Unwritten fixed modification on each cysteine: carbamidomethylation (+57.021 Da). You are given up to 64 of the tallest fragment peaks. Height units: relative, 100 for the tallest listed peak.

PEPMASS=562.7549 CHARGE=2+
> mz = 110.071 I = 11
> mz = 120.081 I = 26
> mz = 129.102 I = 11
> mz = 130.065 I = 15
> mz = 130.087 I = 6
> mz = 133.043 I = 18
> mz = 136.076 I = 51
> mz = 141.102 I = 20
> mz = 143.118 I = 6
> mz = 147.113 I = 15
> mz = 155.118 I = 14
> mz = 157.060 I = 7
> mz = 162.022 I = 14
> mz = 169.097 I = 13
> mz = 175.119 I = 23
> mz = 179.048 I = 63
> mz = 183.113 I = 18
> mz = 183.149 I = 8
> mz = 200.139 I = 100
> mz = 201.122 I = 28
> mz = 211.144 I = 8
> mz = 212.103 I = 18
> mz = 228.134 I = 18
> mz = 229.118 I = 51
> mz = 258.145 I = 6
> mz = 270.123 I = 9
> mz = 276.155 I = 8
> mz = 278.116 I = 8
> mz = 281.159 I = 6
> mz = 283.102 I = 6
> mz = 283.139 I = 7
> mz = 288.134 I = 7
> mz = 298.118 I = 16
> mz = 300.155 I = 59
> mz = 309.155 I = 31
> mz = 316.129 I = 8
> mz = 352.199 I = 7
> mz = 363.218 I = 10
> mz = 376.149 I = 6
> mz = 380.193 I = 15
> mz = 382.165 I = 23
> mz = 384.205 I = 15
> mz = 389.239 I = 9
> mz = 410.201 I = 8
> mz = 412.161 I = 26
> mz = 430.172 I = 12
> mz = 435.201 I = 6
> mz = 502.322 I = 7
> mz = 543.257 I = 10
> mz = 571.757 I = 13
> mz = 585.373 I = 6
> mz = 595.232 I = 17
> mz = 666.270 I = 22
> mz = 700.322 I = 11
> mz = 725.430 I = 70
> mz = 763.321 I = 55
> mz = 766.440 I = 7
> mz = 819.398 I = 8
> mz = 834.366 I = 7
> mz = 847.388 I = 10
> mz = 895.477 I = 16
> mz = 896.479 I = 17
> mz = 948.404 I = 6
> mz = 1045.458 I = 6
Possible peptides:
1) VFHVGCFVC (leaning, 65%)
Observed mass: 1123.495 Da
Annotated peaks:
ion	m/z
imm H	110.071
imm F	120.081
imm C(cam)	133.043
y1	179.048
y2	278.116
b3	384.205
b6	700.322
a7	819.398
b7	847.388

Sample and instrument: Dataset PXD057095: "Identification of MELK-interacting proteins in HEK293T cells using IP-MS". The biological source of the sample is Homo sapiens. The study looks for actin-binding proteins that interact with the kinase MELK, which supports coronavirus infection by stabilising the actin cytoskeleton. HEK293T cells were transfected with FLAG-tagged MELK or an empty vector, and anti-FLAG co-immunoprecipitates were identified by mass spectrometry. Recorded for this sample: strain: HEK293T; material: cell lysate; extract: anti-FLAG immunoprecipitate, 3×FLAG peptide eluate; time: 48 h after transfection. Digestion enzyme: trypsin. Run on Q Exactive HF, fragmented with HCD.